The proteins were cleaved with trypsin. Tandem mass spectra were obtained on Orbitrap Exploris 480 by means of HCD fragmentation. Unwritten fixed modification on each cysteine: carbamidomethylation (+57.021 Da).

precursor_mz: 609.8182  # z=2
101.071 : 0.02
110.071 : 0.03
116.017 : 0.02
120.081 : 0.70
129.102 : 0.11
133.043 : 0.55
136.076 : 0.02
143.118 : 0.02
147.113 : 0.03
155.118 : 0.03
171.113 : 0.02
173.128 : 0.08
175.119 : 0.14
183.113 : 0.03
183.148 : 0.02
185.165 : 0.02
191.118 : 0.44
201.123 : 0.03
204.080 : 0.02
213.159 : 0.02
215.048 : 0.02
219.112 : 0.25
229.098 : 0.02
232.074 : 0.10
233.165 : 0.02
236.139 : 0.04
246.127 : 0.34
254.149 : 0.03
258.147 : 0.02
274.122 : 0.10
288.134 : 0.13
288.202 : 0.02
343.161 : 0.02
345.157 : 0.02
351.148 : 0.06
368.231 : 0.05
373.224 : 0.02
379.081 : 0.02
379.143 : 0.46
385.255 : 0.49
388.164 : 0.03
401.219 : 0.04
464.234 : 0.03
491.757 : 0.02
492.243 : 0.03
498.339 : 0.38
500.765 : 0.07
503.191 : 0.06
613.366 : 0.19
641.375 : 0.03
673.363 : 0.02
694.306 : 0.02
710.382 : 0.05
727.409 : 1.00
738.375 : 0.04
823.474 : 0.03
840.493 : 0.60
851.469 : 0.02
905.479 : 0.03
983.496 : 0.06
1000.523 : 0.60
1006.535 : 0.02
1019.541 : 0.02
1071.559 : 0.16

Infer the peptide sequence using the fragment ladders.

The neutral mass is 1217.622 Da for the 2+ precursor at m/z 609.8182.

Starting from water plus a proton (19.018), the y series reads from the C-terminus:
y1 175.119: +156.101 = R
y2 288.202: +113.083 = L/I
y3 385.255: +97.053 = P
y4 498.339: +113.084 = L/I
y5 613.366: +115.027 = D
y6 727.409: +114.043 = N
y7 840.493: +113.084 = L/I
y8 1000.523: +160.030 = C(+57.02)
y9 1071.559: +71.036 = A
Gap from the last y ion to MH+: 147.07 = F

b fragments, read from the N-terminus, starting with one proton (1.007):
b2 219.112: +218.105 = a mass that would fit A + F
b3 379.143: +160.031 = C(+57.02)

Record: peptide FACINDLPIR, matched; mass 1217.623 Da, calculated. The masses do not tell L from I, so that choice is not read from the ladders.

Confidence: high
Assignments:
  120.081 F immonium
  133.043 C(cam) immonium
  175.119 y1
  191.118 a2
  204.080 internal-AC-CO
  219.112 b2
  232.074 internal-AC
  246.127 internal-CI-CO
  274.122 internal-CI
  288.202 y2
  343.161 internal-IND
  345.157 internal-ACI
  351.148 a3
  368.231 y3-NH3
  379.143 b3
  385.255 y3
  388.164 internal-CIN
  491.757 y8-H2O++
  498.339 y4
  500.765 y8++
  503.191 internal-CIND
  613.366 y5
  710.382 y6-NH3
  727.409 y6
  823.474 y7-NH3
  840.493 y7
  983.496 y8-NH3
  1000.523 y8
  1071.559 y9